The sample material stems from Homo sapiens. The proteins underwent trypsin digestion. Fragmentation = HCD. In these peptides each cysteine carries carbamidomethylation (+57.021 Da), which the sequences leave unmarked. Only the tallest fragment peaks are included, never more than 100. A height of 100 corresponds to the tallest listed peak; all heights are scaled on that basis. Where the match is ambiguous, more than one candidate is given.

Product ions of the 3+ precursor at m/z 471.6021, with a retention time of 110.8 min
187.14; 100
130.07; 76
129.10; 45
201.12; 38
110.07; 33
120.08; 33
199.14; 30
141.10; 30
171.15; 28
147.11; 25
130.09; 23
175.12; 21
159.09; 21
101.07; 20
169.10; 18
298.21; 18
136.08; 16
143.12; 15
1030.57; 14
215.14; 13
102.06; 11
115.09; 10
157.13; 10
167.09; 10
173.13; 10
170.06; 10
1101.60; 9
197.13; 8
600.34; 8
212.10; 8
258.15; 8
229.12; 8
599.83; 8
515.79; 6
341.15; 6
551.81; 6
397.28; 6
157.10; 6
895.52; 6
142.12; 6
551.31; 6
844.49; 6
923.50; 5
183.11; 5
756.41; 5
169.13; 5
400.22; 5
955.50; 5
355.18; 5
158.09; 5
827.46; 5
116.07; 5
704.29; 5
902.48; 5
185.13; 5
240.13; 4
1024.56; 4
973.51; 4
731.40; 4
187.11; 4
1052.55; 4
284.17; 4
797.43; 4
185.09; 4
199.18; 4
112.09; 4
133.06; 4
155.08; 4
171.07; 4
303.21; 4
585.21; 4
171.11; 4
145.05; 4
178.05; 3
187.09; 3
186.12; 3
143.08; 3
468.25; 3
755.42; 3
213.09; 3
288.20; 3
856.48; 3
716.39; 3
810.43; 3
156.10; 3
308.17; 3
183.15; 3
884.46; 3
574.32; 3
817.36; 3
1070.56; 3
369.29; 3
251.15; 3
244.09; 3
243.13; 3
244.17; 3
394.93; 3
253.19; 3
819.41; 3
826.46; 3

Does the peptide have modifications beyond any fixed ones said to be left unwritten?
No reportable modification.

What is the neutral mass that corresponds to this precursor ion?
That works out to 1411.784 Da: (m/z − 1.00728) × 3.

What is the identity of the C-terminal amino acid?
That is lysine (K).

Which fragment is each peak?
y1 +K 147.11; y6 731.40; y7 +I 844.49; y8 +W 1030.57; y8++ 515.79; y9 +A 1101.60; y9++ 551.31; y10++ +P 599.83; y10+++ 400.22; b2 +TL 215.14; b9 1024.56; y1-H2O 129.10; y1-NH3 130.09; y2-H2O 258.15; y2-NH3++ 130.07; y7-NH3 827.46; b2-H2O 197.13; a2 187.14; int. PAW 355.18; imm(E) 102.06; imm(R-NH3) 112.09; imm(W) 159.09; y9++ isotope 551.81; y10++ isotope 600.34

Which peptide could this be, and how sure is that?
TLPAWIREGLEK
Match confidence: 99%
Also possible: none in contention